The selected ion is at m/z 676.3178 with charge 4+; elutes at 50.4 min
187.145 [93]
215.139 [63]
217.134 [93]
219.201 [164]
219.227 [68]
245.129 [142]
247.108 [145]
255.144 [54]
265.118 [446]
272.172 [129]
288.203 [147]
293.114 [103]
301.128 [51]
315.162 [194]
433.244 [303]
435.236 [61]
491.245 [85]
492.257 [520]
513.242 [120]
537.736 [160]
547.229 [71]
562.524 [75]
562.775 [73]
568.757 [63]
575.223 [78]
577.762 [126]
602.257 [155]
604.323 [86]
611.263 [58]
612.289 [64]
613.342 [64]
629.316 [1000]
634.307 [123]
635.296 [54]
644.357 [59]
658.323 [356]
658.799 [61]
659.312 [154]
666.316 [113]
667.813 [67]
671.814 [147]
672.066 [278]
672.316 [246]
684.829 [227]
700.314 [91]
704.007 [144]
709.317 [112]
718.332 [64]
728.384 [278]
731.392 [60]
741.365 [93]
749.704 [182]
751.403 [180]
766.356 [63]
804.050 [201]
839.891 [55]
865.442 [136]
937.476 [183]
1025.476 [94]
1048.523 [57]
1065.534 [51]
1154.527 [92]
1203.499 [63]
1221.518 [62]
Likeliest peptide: EYYHLRDDELTIEC[Carbamidomethyl]HVHGYPR (confidence 99%)
Modifications: carbamidomethylation on C14; Calculated monoisotopic mass: 2701.2343 Da; Explained intensity: 70%; Source protein: Stretchin-Mlck, isoform R (Strn-Mlck, A1ZA73); Protein positions: 562-582; Precursor neutral mass: 2701.242 Da
Fragment assignments: 272.17 is y2, 435.24 is y3, 492.26 is y4, 629.32 is y5, 315.16 is y5^2, 728.38 is y6, 865.44 is y7, 1025.48 is y8, 513.24 is y8^2, 1154.53 is y9, 577.76 is y9^2, 634.31 is y10^2, 684.83 is y11^2, 741.37 is y12^2, 666.32 is y16^3, 704.01 is y17^3, 749.70 is y18^3, 562.52 is y18^4, 804.05 is y19^3, 293.11 is b2, 1221.52 is b9, 611.26 is b9^2, 718.33 is b11^2, 255.14 is y2-NH3, 612.29 is y5-NH3, 568.76 is y9-H2O^2, 575.22 is b4-H2O, 537.74 is b8-H2O^2, 1203.50 is b9-H2O, 602.26 is b9-H2O^2, 658.80 is b10-H2O^2, 709.32 is b11-H2O^2, 766.36 is b12-NH3^2, 265.12 is a2, 671.81 is parent-H2O^4, 672.07 is parent-NH3^4, 187.15 is internal-LT-CO, 215.14 is internal-LT, 301.13 is internal-YH, 562.78 is y18^4 isotope, 672.32 is parent-NH3^4 isotope

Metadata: Sample organism: Drosophila melanogaster. Conditions of this sample: material: flight muscle. The proteins underwent trypsin digestion. Mass spectrometer: Q Exactive HF. Fragmentation method: HCD.